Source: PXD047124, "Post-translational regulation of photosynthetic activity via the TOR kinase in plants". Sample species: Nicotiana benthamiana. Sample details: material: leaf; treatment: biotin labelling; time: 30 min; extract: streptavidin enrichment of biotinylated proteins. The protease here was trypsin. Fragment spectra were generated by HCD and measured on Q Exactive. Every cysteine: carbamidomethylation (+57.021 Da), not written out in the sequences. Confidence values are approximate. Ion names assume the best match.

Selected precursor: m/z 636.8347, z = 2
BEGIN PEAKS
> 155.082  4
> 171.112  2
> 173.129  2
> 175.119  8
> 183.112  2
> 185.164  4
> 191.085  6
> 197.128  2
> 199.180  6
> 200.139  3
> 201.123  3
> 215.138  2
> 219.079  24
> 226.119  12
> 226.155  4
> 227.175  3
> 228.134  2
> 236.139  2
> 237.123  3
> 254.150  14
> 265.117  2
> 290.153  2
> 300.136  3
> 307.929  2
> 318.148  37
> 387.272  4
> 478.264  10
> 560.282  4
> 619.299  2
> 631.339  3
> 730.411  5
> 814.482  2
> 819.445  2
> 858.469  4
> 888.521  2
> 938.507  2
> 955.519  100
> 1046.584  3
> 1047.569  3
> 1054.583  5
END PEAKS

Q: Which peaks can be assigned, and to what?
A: y1 175.119; y3 387.272; y5 631.339; y6 730.411; y7 858.469; y8 955.519; y8++ 478.264; y9 1054.583; b2 219.079; b3 318.148; b2-CH4SO 155.082; b3-CH4SO 254.150; b3-H2O 300.136; a2 191.085; a3 290.153; int. AV 171.112; int. VP 197.128; int. QV-CO 200.139; int. PQ 226.119; int. QV 228.134

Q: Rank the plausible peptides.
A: M(ox)AVPQVEDIVR
Estimated probability: 0.99

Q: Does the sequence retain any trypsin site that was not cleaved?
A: None were missed.

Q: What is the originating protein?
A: Pyruvate dehydrogenase E1 component subunit beta (LOC104227541, A0A1U7WHI2, Nicotiana sylvestris), residues 348 to 358 (other genes whose proteins hold it: 6).